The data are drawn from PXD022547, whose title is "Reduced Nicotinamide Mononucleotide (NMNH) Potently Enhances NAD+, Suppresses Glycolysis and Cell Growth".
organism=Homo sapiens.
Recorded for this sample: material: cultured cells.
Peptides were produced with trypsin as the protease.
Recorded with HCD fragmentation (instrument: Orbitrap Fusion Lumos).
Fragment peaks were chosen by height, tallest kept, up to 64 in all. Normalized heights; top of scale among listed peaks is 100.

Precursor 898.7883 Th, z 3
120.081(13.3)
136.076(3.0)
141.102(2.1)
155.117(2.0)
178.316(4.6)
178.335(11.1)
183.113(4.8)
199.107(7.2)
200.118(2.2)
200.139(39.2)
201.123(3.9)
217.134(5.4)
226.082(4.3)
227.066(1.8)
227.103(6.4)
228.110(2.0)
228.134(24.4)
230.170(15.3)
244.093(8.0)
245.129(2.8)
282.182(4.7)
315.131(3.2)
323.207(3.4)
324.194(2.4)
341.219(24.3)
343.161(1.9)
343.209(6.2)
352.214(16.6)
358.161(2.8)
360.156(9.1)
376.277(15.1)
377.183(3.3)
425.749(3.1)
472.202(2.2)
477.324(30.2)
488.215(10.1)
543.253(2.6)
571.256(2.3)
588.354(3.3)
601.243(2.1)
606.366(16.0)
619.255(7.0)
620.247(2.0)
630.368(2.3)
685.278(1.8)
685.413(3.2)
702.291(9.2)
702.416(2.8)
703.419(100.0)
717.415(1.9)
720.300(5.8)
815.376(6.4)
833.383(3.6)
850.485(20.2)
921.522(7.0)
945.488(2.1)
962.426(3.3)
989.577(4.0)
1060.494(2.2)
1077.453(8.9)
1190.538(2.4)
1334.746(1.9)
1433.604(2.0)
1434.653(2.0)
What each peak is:
- immonium F, 120.08
- int PE-CO, 199.11
- a2, 200.14
- int PF-CO, 217.13
- int PE, 227.10
- b2, 228.13
- intact tag, 230.17
- int DQ, 244.09
- int PF, 245.13
- int NEA, 315.13
- b3-H2O, 323.21
- b3-NH3, 324.19
- b3, 341.22
- int DLN, 343.16
- y4-H2O^2, 343.21
- y4^2, 352.21
- int IED, 358.16
- int PFD, 360.16
- y1, 376.28
- y5^2, 425.75
- int EDLN, 472.20
- y2, 477.32
- int PFDQ, 488.22
- y3-H2O, 588.35
- y3, 606.37
- int PFDQM, 619.26
- y4-H2O, 685.41
- y4, 703.42
- int PFDQMT, 720.30
- y5, 850.49
- y6, 921.52
Proposed sequence: NLIPFDQMTIEDLNEAFPETK(tmt), good
Mods: a TMT 6/10/11-plex tag on K21
Matched intensity: 78%
Bonds covered: 8 of 20
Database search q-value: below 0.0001
Protein match: ATP synthase peripheral stalk subunit d, mitochondrial (ATP5PD, O75947)
Protein positions: 124-144
Organism: Homo sapiens
Measured neutral mass: 2693.343 Da
Order not shown by the fragments: N1-L2, P4-E15